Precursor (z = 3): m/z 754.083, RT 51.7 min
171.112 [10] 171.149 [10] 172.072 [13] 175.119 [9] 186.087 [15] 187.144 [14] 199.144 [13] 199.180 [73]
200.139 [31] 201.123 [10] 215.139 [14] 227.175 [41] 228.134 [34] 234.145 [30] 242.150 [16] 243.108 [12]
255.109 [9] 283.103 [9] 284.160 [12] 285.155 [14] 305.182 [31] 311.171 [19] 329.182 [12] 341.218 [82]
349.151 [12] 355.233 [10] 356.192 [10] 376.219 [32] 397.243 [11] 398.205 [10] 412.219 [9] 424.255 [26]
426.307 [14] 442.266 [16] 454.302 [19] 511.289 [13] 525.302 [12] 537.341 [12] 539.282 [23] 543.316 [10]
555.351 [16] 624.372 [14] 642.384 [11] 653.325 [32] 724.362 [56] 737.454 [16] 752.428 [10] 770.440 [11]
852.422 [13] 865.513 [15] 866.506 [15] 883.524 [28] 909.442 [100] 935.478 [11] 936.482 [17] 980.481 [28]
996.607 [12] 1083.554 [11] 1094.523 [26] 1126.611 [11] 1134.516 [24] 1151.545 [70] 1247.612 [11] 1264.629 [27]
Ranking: {"IINITSIAGIIGNAGQANYAASK": "99%"}
Modified residues: none
Molecular formula: C99H166N28O32
Backbone bonds with an ion: 18 of 22
Protein: 3-oxoacyl-[acyl-carrier-protein] reductase (Cthe_0934, A3DDY9)
Location: 137-159
Species: Acetivibrio thermocellus
Neutral mass: 2259.227 Da
Fragment assignments:
171.112 [10] [internal GI] 171.149 [10] [?] 172.072 [13] [internal GN] 175.119 [9] [?] 186.087 [15] [internal NA] 187.144 [14] [internal IT-CO] 199.144 [13] [?] 199.180 [73] [a2]
200.139 [31] [internal IN-CO] 201.123 [10] [internal SI] 215.139 [14] [internal IT] 227.175 [41] [b2] 228.134 [34] [internal IN] 234.145 [30] [y2] 242.150 [16] [internal IAG] 243.108 [12] [internal GNA]
255.109 [9] [?] 283.103 [9] [?] 284.160 [12] [?] 285.155 [14] [internal IGN] 305.182 [31] [y3] 311.171 [19] [internal NIT-H2O] 329.182 [12] [internal NIT] 341.218 [82] [b3]
349.151 [12] [internal ANY] 355.233 [10] [internal IAGI] 356.192 [10] [internal IGNA] 376.219 [32] [y4] 397.243 [11] [?] 398.205 [10] [?] 412.219 [9] [?] 424.255 [26] [?]
426.307 [14] [a4] 442.266 [16] [internal INIT] 454.302 [19] [b4] 511.289 [13] [?] 525.302 [12] [?] 537.341 [12] [b5-H2O] 539.282 [23] [y5] 543.316 [10] [?]
555.351 [16] [b5] 624.372 [14] [b6-H2O] 642.384 [11] [b6] 653.325 [32] [y6] 724.362 [56] [y7] 737.454 [16] [b7-H2O] 752.428 [10] [?] 770.440 [11] [?]
852.422 [13] [y8] 865.513 [15] [b9-H2O] 866.506 [15] [b9-NH3] 883.524 [28] [b9] 909.442 [100] [y9] 935.478 [11] [?] 936.482 [17] [?] 980.481 [28] [y10]
996.607 [12] [b10] 1083.554 [11] [?] 1094.523 [26] [y11] 1126.611 [11] [?] 1134.516 [24] [y12-NH3] 1151.545 [70] [y12] 1247.612 [11] [y13-NH3] 1264.629 [27] [y13]

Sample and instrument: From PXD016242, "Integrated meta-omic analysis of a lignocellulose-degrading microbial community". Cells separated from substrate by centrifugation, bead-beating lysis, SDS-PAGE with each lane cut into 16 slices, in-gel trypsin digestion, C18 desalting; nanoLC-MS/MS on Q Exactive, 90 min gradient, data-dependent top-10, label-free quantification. Sample conditions: organism: SEM1b microbial consortium (Ruminiclostridium thermocellum, Coprothermobacter proteolyticus, Methanothermobacter thermautotrophicus and others); material: cells from culture; medium: spruce cellulose medium; time: 13 h. Cleaved with trypsin. Instrument: Q Exactive; fragmentation: HCD.